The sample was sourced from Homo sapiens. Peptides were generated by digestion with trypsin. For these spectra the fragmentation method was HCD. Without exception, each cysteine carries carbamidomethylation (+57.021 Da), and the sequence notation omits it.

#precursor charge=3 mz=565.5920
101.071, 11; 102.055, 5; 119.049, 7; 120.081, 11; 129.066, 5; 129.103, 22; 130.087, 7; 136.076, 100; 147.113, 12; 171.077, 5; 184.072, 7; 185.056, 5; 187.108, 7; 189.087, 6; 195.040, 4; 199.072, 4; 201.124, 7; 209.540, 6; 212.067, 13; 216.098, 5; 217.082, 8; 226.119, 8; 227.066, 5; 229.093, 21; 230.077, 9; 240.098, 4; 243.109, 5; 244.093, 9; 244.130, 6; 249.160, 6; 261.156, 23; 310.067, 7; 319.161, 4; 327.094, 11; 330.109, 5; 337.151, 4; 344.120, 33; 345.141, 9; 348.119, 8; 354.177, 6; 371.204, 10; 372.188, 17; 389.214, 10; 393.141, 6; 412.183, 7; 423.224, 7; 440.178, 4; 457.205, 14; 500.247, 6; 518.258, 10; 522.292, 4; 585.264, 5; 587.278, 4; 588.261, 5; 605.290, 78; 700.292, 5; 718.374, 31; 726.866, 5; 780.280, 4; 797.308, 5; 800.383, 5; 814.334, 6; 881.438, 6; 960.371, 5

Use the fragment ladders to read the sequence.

From precursor m/z 565.5920 and charge 3+, the neutral mass comes to 1693.754 Da.

Start at 19.018 (water plus a proton) and follow the y series from the C-terminus:
y1 147.113: +128.095 = K
y2 261.156: +114.043 = N
y3 389.214: +128.058 = Q
y4 518.258: +129.044 = E
y5 605.290: +87.032 = S
y6 718.374: +113.084 = L/I
y7 881.438: +163.064 = Y
Last y ion to MH+: 813.32 = unidentified residues

b ions: N-terminus first, starting mass one proton (1.007):
b2 229.093: +228.086 = perhaps M + P, or N + N (order unknown)
b3 344.120: +115.027 = D
b4 457.205: +113.085 = L/I
b5 585.264: +128.059 = Q
b6 700.292: +115.028 = D
b7 814.334: +114.042 = N

Together the steps give <228.086>DLQDNYLSEQNK, with each open stretch written as its mass. L stands for leucine or isoleucine, which have the same mass.

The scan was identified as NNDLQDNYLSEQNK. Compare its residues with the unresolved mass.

228.086 = NN (calculated 228.086)
Total: 1693.754 Da calculated, 1693.754 Da from the precursor.

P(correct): 0.99
What each peak is:
101.071  Imm-Q
102.055  Imm-E
129.103  y1-H2O
130.087  y1-NH3
136.076  Imm-Y
147.113  y1
189.087  internal SE-CO
199.072  internal SE-H2O
201.124  internal LS
212.067  b2-NH3
216.098  internal QD-CO
217.082  internal SE
229.093  b2
230.077  internal ND
243.109  internal QN
244.093  internal QD
244.130  y2-NH3
261.156  y2
327.094  b3-NH3
344.120  b3
345.141  internal SEQ
371.204  y3-H2O
372.188  y3-NH3
389.214  y3
393.141  internal DNY
440.178  b4-NH3
457.205  b4
500.247  y4-H2O
518.258  y4
585.264  b5
587.278  y5-H2O
588.261  y5-NH3
605.290  y5
700.292  b6
718.374  y6
797.308  b7-NH3
814.334  b7
881.438  y7
960.371  b8-NH3